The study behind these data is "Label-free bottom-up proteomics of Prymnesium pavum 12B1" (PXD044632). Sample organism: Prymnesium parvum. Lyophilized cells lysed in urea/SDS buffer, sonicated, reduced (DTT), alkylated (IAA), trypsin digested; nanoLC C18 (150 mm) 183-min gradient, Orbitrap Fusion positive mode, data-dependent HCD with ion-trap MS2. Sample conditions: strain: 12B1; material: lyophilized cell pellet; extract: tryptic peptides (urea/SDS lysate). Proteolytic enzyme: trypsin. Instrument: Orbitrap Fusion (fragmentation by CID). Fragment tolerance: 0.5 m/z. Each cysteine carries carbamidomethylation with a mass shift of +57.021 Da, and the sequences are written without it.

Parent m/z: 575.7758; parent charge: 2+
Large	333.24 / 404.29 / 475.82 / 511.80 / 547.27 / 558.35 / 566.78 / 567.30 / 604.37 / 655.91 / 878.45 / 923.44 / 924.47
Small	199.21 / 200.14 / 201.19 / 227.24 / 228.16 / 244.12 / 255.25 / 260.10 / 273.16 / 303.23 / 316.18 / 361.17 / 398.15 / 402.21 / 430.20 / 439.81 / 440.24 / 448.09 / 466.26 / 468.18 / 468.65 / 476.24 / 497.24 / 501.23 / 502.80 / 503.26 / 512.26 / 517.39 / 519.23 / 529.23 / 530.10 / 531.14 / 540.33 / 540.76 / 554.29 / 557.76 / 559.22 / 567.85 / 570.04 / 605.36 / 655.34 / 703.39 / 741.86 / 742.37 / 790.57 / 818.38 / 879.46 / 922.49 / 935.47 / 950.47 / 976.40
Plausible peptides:
1. AECSVSLAGTR, probability 0.99
Modified residues: only the fixed ones
Formula: C45H79N15O18S
Theoretical neutral mass: 1149.5448 Da
Precursor error: -6.8 ppm
Intensity explained: 44%
Bond coverage: 9 of 10
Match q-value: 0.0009
Order taken from the database: G9-T10
Peak annotations: 566.78 [precursor-H2O++], 604.37 [y6], 333.24 [y3], 475.82 [y9++], 547.27 [b5], 404.29 [y4], 529.23 [b5-H2O], 790.57 [y8], 818.38 [b8], 517.39 [y5], 361.17 [b3], 605.36 [y6 isotope], 430.20 [b4-H2O], 950.47 [y9], 703.39 [y7], 316.18 [y3-NH3], 976.40 [b10], 540.33 [y10++], 448.09 [b4], 519.23 [a5]